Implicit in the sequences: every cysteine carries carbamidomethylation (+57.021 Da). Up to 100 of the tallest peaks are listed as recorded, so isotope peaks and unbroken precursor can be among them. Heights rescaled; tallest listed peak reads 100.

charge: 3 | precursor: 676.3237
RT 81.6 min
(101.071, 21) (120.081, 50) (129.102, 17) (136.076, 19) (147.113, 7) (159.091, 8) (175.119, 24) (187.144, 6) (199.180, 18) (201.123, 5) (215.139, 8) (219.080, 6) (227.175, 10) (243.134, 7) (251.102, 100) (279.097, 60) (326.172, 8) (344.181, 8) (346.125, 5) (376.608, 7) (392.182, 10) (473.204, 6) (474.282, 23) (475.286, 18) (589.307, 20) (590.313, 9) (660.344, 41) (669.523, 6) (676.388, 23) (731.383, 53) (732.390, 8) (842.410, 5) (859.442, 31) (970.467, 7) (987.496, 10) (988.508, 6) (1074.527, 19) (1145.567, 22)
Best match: DYLETLM[Oxidation]ASQQAADWIR, probability 0.99
Chemical formula: C88H135N23O30S | Monoisotopic mass: 2025.9466 Da | Error: +1.3 ppm | Explained intensity: 75% | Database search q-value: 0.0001 | Neutral mass: 2025.949 Da
Fragment assignments:
m/z 101.071: immonium Q
m/z 136.076: immonium Y
m/z 159.091: immonium W
m/z 175.119: y1
m/z 187.144: internal TL-CO
m/z 215.139: internal TL
m/z 219.080: internal M[Oxidation]A
m/z 243.134: internal LE
m/z 251.102: a2
m/z 279.097: b2
m/z 326.172: internal LET-H2O
m/z 344.181: internal LET
m/z 392.182: b3
m/z 474.282: y3
m/z 589.307: y4
m/z 590.313: y4+i
m/z 660.344: y5
m/z 731.383: y6
m/z 732.390: y6+i
m/z 842.410: y7-NH3
m/z 859.442: y7
m/z 970.467: y8-NH3
m/z 987.496: y8
m/z 1074.527: y9
m/z 1145.567: y10

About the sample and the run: The sample was prepared from Mus musculus. The study seeks RNA-binding proteins that prefer m6A-modified RNA, using a biotinylated RNA bait from a known m6A site in the Dlg4 (PSD-95) mRNA 3'-UTR. Lysates of a mouse hippocampal cell line were pulled down with m6A-RNA, unmodified A-RNA or no RNA, and the eluates were compared by proteomics. Proteins were digested with trypsin. What were the spectra measured on? Q Exactive HF.